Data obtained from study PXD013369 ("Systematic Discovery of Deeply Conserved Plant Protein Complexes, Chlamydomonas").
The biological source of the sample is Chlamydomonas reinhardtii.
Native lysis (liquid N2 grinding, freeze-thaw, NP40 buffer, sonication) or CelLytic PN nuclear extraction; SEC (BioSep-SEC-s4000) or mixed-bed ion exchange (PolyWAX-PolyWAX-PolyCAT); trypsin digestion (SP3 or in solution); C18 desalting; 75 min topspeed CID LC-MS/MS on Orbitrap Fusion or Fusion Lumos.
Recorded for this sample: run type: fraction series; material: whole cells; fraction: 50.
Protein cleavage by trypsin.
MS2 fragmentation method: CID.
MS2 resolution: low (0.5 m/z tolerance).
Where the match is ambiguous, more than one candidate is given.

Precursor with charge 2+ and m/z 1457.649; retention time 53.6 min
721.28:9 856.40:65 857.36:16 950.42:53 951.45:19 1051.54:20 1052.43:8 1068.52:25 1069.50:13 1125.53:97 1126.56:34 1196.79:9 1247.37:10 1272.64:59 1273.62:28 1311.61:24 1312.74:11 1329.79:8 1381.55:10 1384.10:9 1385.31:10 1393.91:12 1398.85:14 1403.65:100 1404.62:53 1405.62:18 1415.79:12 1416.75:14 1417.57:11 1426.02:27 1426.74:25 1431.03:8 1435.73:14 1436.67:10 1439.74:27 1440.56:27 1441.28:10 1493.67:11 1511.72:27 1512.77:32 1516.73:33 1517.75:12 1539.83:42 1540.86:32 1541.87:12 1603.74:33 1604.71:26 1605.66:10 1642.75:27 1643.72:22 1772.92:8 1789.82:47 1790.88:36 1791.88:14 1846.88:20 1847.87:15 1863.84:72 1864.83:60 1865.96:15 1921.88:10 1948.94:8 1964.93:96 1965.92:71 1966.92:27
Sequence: KQMGEFGGDTPYSIMFGPDIC[Carbamidomethyl]GYSTR
Estimated confidence: fairly high, 90%
Mods: carbamidomethylation on C21; Theoretical neutral mass: 2913.2772 Da; Species: Chlamydomonas reinhardtii; Precursor neutral mass: 2913.283 Da
Assigned peaks: 1403.65 (y12); 1125.53 (y10); 1964.93 (y17); 1863.84 (y16); 1965.92 (y17 13C); 856.40 (y7); 1864.83 (y16 13C); 1272.64 (y11); 1404.62 (y12 13C); 950.42 (b9); 1789.82 (b16); 1790.88 (b16 13C); 1126.56 (y10 13C); 1603.74 (y14); 1516.73 (y13); 1273.62 (y11 13C); 1642.75 (b15); 1511.72 (b14); 1604.71 (y14 13C); 1068.52 (y9); 1311.61 (b12); 1643.72 (b15 13C); 1051.54 (b10); 1846.88 (b17); 951.45 (b9 13C); 857.36 (y7 13C); 1847.87 (b17 13C); 1069.50 (y9 13C); 1393.91 (y25^2+); 1517.75 (y13 13C); 1493.67 (b14-H2O); 1312.74 (b12 13C); 1381.55 (b13-NH3); 721.28 (b6); 1052.43 (b10 13C); 1329.79 (y24^2+); 1772.92 (b16-NH3)